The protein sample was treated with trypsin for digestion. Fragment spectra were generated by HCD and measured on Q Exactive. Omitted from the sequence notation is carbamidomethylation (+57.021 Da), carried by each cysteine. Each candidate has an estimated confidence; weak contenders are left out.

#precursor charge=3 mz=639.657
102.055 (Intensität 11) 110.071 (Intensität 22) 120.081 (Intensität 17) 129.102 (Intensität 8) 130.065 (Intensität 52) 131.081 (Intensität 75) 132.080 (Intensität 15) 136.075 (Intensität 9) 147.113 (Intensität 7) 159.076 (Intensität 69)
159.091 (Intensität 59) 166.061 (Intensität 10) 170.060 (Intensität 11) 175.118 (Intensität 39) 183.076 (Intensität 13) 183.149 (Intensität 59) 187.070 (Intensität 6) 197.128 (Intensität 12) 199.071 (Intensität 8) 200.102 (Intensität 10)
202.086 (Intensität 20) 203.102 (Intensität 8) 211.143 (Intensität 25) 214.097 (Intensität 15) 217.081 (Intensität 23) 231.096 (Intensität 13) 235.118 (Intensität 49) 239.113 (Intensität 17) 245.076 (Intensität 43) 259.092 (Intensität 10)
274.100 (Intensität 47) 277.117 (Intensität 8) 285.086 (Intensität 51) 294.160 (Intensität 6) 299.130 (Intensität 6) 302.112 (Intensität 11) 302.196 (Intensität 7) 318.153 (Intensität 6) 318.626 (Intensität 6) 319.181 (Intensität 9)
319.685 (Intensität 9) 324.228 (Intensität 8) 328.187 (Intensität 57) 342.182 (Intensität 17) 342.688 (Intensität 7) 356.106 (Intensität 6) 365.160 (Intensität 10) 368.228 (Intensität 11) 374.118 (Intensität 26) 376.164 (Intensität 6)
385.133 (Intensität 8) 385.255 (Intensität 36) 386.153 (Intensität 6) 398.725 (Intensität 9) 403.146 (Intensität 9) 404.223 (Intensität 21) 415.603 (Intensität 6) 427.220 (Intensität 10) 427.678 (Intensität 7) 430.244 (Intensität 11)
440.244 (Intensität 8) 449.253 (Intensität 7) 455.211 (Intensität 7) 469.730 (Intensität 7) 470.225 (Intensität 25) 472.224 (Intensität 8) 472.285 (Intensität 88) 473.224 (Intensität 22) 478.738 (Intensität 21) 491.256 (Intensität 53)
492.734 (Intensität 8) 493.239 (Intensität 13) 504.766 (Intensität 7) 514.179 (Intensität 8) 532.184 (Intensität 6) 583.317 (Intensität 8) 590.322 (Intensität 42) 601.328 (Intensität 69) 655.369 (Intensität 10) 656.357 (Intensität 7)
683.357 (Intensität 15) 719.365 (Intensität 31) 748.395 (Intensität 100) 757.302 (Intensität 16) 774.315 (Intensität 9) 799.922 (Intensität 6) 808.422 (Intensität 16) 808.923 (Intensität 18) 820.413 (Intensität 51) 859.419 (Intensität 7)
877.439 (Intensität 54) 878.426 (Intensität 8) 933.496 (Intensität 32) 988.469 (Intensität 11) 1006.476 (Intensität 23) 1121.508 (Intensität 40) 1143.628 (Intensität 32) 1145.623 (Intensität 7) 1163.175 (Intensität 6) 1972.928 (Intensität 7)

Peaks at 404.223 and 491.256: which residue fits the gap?
The residue matching the gap of 87.033 is serine (S), residue mass 87.032.

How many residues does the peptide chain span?
17 amino acid residues.

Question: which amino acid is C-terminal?
It is arginine (R).

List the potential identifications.
WDPHTHPIITEVSGTAR (0.99)

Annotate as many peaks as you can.
102.055 [immonium E], 110.071 [immonium H], 159.091 [immonium W], 175.118 [y1], 302.112 [b2], 324.228 [PII internal], 404.223 [y4], 473.224 [PHTH internal], 491.256 [y5], 492.734 [b8 2+], 590.322 [y6], 683.357 [PHTHPI internal], 719.365 [y7], 799.922 [y15-NH3 2+], 808.422 [y15 2+], 808.923 [y15 2+ isotope], 820.413 [y8], 933.496 [y9], 1143.628 [y11]
Likely interfering peptide: SADEEFESPLR/2 at m/z 640.29, with 159.076 [b2], 274.100 [b3], 385.255 [y3], 403.146 [b4], 472.285 [y4], 532.184 [b5], 601.328 [y5], 748.395 [y6], 877.439 [y7], 1006.476 [y8], 1121.508 [y9]